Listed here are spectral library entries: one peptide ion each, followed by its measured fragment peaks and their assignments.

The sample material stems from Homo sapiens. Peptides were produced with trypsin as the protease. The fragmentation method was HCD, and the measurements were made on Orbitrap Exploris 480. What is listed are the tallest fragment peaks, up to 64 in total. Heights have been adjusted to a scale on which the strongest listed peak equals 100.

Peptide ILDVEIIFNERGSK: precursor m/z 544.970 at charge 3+
120.08	20	F immonium
129.10	12	y1-18
130.09	6	y1-17
136.08	7	?
147.11	9	y1
157.13	8	?
175.12	7	?
183.11	7	?
187.11	64	DV-28 internal
199.18	90	a2
199.20	6	?
201.12	17	LD-28 internal
204.13	8	?
215.10	44	DV internal
215.14	19	EI-28 internal
226.15	6	?
227.17	21	b2
228.45	16	?
228.48	35	?
229.12	34	LD internal
243.13	13	EI internal
312.16	7	?
319.16	9	?
328.19	8	?
330.17	6	?
342.20	21	b3
344.14	75	DVE internal
344.20	4	?
419.22	8	y7^2+
429.24	8	?
447.26	6	y4
457.23	39	LDVE internal
475.76	17	y8^2+
489.27	7	?
532.29	10	y9^2+
556.28	5	?
570.31	7	b5
576.30	5	y5
587.82	6	y10-18^2+
596.82	14	y10^2+
630.37	6	?
646.36	11	y11^2+
646.86	17	y11^2+ isotope
648.37	19	?
673.32	6	y6-17
690.35	31	y6
695.35	4	y12-17^2+
703.86	23	y12^2+
709.32	12	?
760.41	10	y13^2+
761.45	8	?
820.40	11	y7-17
822.41	11	?
837.42	100	y7
890.49	8	?
933.49	11	y8-17
950.51	95	y8
977.52	12	?
1046.59	5	?
1063.59	38	y9
1172.10	6	?
1174.62	5	y10-18
1175.61	5	y10-17
1192.63	30	y10
Match confidence: 0.99

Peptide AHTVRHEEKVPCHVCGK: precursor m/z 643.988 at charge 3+
124.31	11	?
129.10	67	y1-18
130.09	12	y1-17
136.09	10	?
147.11	12	y1
166.06	18	?
181.11	33	a2
192.08	46	?
204.14	21	y2
209.10	100	b2
225.10	18	?
228.45	21	?
228.48	85	?
267.11	20	HE internal
307.15	28	y3
310.15	15	b3
338.13	13	PCH internal
378.15	12	?
406.21	12	y4
480.74	26	b8^2+
512.78	11	?
532.94	10	?
535.78	15	b9-18^2+
536.78	14	?
544.78	39	b9^2+
545.29	22	?
550.77	14	?
567.25	13	?
571.09	12	?
585.31	38	b10-18^2+
594.32	46	b10^2+
620.31	20	y16^3+
622.78	12	?
623.32	15	?
637.99	36	precursor-18^3+
726.32	12	y7-17
741.32	54	?
743.33	84	y7
763.39	18	?
797.90	12	?
798.92	16	?
810.41	15	?
810.93	17	?
840.41	14	?
860.43	32	?
861.43	48	y15^2+
880.47	23	?
960.46	15	b8
977.49	13	?
979.54	15	?
1172.12	17	?
Match confidence: 0.99

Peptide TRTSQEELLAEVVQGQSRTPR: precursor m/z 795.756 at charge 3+
129.10	12	?
130.07	9	?
136.08	8	?
175.12	16	y1
201.09	6	AE internal
228.48	12	?
241.13	22	b2-17
258.16	8	b2
272.17	13	y2
373.22	6	y3
401.22	5	y7^2+
473.24	10	b8^2+
529.78	9	b9^2+
564.32	25	y10^2+
565.30	14	b10^2+
599.32	6	y5-17
629.82	14	b11^2+
664.36	7	y12^2+
703.34	9	b6
720.90	7	y13^2+
756.41	7	?
766.41	6	?
766.74	6	?
775.42	7	?
776.41	6	?
777.45	12	y14^2+
778.43	7	?
780.77	5	?
781.08	100	?
782.07	15	?
784.09	8	?
784.41	36	y7-17
786.07	6	?
786.43	6	?
789.76	38	precursor-18^3+
790.08	68	precursor-17^3+
790.74	18	?
801.43	6	y7
832.37	17	b7
841.96	14	y15^2+
906.49	9	y16^2+
906.98	11	y16^2+ isotope
912.47	27	y8-17
929.48	6	y8
945.46	20	b8
970.50	6	y17^2+
971.02	6	?
1007.03	7	b18^2+
1007.51	9	?
1011.53	19	y9-17
1012.55	9	?
1014.03	16	y18^2+
1043.55	6	?
1057.54	6	b19^2+
1058.55	13	b9
1064.56	36	y19^2+
1065.54	22	?
1110.61	6	y10-17
1115.09	10	?
1129.57	8	b10
1189.60	8	?
1258.63	27	b11
1260.61	6	?
1357.68	10	b12
Match confidence: 0.99

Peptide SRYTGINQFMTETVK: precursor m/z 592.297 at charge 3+
120.08	49	F immonium
129.10	100	y1-18
130.09	18	y1-17
131.08	9	?
132.08	7	?
136.08	37	Y immonium
142.12	15	?
143.12	7	?
147.11	25	y1
152.11	7	?
159.08	6	?
171.11	9	?
173.13	7	?
175.12	14	?
177.10	5	?
183.15	34	?
187.14	22	?
199.18	16	?
201.12	6	?
211.14	27	?
215.14	14	?
217.13	12	?
226.08	5	?
227.18	9	?
228.13	5	?
228.48	8	?
235.12	8	?
242.19	9	?
266.16	5	?
284.17	6	?
324.23	8	?
325.68	6	?
347.23	7	y3
355.07	8	?
381.22	5	?
531.75	6	?
565.27	30	b5
576.60	5	?
577.32	18	y5
650.36	18	a6
678.36	27	b6
690.35	5	y6-18
708.36	26	y6
722.86	5	?
723.38	8	?
749.40	10	?
792.40	18	b7
795.86	7	?
835.43	6	y14-18^2+
841.41	6	?
855.43	18	y7
864.40	6	?
890.43	5	?
892.45	7	?
917.11	6	?
920.46	11	b8
921.44	11	?
922.45	6	?
922.78	8	?
966.46	5	y8-17
1109.54	7	?
1157.54	6	?
1158.04	12	?
1193.56	6	?
Match confidence: 0.99